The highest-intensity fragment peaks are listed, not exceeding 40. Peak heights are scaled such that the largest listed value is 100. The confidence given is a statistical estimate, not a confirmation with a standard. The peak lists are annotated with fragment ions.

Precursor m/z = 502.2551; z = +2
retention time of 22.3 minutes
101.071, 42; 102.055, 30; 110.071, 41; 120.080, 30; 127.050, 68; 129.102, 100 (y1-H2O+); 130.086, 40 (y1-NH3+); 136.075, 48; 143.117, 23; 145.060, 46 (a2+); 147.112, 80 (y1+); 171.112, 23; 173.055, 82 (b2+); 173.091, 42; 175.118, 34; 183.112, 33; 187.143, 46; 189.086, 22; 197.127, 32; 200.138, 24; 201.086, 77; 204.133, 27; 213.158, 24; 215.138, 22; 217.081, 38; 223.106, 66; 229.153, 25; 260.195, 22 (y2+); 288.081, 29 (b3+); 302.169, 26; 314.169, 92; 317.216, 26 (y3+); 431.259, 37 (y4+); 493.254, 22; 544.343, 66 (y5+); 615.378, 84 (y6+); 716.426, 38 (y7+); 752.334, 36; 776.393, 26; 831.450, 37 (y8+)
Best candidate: GDDTALNGIK 0.99
Modified residues: none | Monoisotopic mass: 1002.4982 Da | Precursor error: -2.5 ppm | Backbone bonds with an ion: 8 of 9 | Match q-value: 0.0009 | Precursor neutral mass: 1002.496 Da

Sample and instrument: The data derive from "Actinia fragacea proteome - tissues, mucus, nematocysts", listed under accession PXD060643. Sample: Actinia fragacea. Sample details: extract: SDT buffer protein extract, trypsin digest. Proteolysis was carried out with trypsin. Fragment spectra were generated by HCD and measured on Q Exactive HF.